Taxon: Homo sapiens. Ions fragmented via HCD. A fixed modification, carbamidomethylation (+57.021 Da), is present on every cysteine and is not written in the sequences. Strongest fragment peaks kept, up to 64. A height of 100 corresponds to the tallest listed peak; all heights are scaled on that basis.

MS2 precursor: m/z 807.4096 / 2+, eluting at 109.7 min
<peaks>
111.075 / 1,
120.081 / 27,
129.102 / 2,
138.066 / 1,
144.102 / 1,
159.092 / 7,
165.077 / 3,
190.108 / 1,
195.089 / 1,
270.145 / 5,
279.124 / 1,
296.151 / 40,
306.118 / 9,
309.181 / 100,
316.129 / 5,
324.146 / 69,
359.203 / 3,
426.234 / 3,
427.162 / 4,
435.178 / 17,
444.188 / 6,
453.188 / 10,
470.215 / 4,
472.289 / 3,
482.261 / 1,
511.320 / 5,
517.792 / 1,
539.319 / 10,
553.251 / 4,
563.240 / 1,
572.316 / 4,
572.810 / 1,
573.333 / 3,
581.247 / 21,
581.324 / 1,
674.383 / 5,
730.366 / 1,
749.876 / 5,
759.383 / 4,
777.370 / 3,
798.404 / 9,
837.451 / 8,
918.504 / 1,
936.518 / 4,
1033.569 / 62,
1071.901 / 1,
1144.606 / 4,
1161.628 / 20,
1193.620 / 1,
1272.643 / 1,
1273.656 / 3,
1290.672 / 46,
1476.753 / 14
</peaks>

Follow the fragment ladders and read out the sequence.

The neutral mass of the precursor (m/z 807.4096, 2+) is 1612.805 Da.

y series, C-terminal end first, starting from the mass of water plus a proton (19.018):
y ion 359.203: +340.185 = a gap, not read here
y ion 472.289: +113.086 = L/I
y ion 573.333: +101.044 = T
y ion 674.383: +101.050 = T
y ion 837.451: +163.068 = Y
y ion 936.518: +99.067 = V
y ion 1033.569: +97.051 = P
y ion 1161.628: +128.059 = Q
y ion 1290.672: +129.044 = E
y ion 1476.753: +186.081 = W
Step from the last y ion to MH+: 137.06 = H

Reading the b ions from the N-terminus, with a proton (1.007) as the start:
b2 324.146: +323.139 = a gap that fits H + W (order open)
b3 453.188: +129.042 = E
b4 581.247: +128.059 = Q
b6 777.370: +196.123 = a gap that fits P + V (order open)

Putting the steps together: HWEQPVYTTL[gap 340.185]. This is not a full sequence. Read L as L or I.

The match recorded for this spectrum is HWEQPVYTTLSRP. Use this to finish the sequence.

340.185 = SRP (calculated 340.186)
The whole peptide comes to 1612.800 Da, against 1612.805 measured.

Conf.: very high
Ion assignments:
159.09	Imm-W
296.15	a2
316.13	int WE
324.15	b2
359.20	y3
435.18	b3-18
444.19	int WEQ
453.19	b3
472.29	y4
553.25	a4
563.24	b4-18
572.32	y10-18^2
572.81	y10-17^2
573.33	y5
581.25	b4
674.38	y6
730.37	y12-17^2
749.88	b12^2
777.37	b6
798.40	parent-18^2
837.45	y7
918.50	y8-18
936.52	y8
1033.57	y9
1144.61	y10-17
1161.63	y10
1273.66	y11-17
1290.67	y11
1476.75	y12